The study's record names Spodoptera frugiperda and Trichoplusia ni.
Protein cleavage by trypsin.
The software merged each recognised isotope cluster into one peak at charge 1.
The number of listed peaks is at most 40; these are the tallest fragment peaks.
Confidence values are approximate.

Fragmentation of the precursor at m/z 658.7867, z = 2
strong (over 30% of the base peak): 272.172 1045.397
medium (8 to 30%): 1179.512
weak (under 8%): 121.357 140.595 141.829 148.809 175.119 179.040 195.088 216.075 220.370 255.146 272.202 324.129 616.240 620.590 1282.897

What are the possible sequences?
#1 HGEYEWQDPR, 99%

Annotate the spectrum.
ion	m/z
y1	175.12
b2	195.09
y2-NH3	255.15
y2	272.17
b3	324.13
b5	616.24
b8	1045.40
y9	1179.51

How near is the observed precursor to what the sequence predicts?
The expected m/z is 658.7864, making the error +0.5 ppm.

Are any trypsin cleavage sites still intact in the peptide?
No.